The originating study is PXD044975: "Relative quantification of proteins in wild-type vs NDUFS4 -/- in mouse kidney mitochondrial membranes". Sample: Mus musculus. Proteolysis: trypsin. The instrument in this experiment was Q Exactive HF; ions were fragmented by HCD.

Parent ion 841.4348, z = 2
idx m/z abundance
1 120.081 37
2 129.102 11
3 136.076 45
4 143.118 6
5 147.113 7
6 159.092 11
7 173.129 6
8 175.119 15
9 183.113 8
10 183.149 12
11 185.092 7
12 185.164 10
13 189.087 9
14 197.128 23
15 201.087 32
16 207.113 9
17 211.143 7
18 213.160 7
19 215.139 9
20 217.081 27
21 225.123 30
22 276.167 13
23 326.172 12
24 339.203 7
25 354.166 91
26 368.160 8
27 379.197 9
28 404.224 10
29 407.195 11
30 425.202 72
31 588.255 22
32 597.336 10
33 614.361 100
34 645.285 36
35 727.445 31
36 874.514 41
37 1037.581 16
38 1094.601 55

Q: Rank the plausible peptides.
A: [-17.0265]-QLEAYGYFLPIQTR - 99%

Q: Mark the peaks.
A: 175.119 = y(1)+; 276.167 = y(2)+; 404.224 = y(3)+; 614.361 = y(5)+; 727.445 = y(6)+; 874.514 = y(7)+; 1037.581 = y(8)+; 1094.601 = y(9)+; 225.123 = b(2)+; 354.166 = b(3)+; 425.202 = b(4)+; 645.285 = b(6)+; 597.336 = y(5)-NH3+; 207.113 = b(2)-H2O+; 407.195 = b(4)-H2O+; 197.128 = a(2)+; 326.172 = a(3)+; 183.149 = internal LP-CO; 201.087 = internal EA; 211.143 = internal LP; 339.203 = internal PIQ; 368.160 = internal GYF; 120.081 = immonium F; 136.076 = immonium Y

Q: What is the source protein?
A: Novel Thioesterase superfamily domain and Saposin A-type domain containing protein (0610012H03Rik) (Them7, Q9DCP4), residues 56 to 69.

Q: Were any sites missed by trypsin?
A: No.

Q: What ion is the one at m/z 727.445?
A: Peak m/z 727.445 -> y(6)+: the last 6 residues (LPIQTR), charge 1+.